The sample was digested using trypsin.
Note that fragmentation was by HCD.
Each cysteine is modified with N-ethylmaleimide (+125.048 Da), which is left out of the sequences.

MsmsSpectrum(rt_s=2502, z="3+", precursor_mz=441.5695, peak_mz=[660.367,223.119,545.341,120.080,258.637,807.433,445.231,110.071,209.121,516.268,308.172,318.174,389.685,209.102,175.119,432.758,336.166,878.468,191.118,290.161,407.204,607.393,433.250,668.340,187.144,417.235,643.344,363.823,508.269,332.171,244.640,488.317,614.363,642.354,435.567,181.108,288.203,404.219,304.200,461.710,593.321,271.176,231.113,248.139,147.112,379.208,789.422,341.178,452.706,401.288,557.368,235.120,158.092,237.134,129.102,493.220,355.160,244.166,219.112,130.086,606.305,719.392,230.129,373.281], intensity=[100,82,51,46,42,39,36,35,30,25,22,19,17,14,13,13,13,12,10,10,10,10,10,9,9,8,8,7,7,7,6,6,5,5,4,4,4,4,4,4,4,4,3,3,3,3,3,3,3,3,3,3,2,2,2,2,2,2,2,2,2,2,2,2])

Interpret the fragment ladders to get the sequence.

The precursor appears at m/z 441.5695 with charge 3+; its neutral mass is 1321.687 Da.

y series (read from the C-terminus; start 19.018, water plus a proton):
y1 175.119: +156.101 = R
y2 288.203: +113.084 = L/I
y3 401.288: +113.085 = L/I
y4 488.317: +87.029 = S
y5 545.341: +57.024 = G
y6 660.367: +115.026 = a gap consistent with D
y7 807.433: +147.066 = F
y8 878.468: +71.035 = A
Taking the last y ion from MH+ leaves 444.23 = unidentified residues

In the b series, reading runs from the N-terminus and begins at a proton (1.007):
b2 209.102: +208.095 = a gap consistent with A + H
b3 308.172: +99.070 = V
b4 445.231: +137.059 = H
b5 516.268: +71.037 = A

From these steps alone: {208.095}VHAF{115.026}GSLLR. L is written for L/I.

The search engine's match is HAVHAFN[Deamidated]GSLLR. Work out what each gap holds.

HA accounts for the 208.095 gap (calc. 208.096).
N[Deamidated] accounts for the 115.026 gap (calc. 115.027).
Peptide mass: 1321.689 Da (calculated).

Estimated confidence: 99%
Fragment matches:
m/z 660.367: y6
m/z 223.119: b4^2
m/z 545.341: y5
m/z 120.080: imm. F
m/z 258.637: b5^2
m/z 807.433: y7
m/z 445.231: b4
m/z 110.071: imm. H
m/z 516.268: b5
m/z 308.172: b3
m/z 389.685: b7^2
m/z 209.102: b2
m/z 175.119: y1
m/z 878.468: y8
m/z 191.118: int. AF-CO
m/z 290.161: b3-H2O
m/z 417.235: a4
m/z 643.344: y6-NH3
m/z 508.269: y9^2
m/z 332.171: b6^2
m/z 488.317: y4
m/z 642.354: y6-H2O
m/z 435.567: precursor-H2O^3
m/z 181.108: a2
m/z 288.203: y2
m/z 404.219: y7^2
m/z 461.710: b9^2
m/z 593.321: y11^2
m/z 271.176: y2-NH3
m/z 379.208: int. AVHA
m/z 789.422: y7-H2O
m/z 452.706: b9-H2O^2
m/z 401.288: y3
m/z 158.092: y1-NH3
m/z 237.134: int. VH
m/z 219.112: int. AF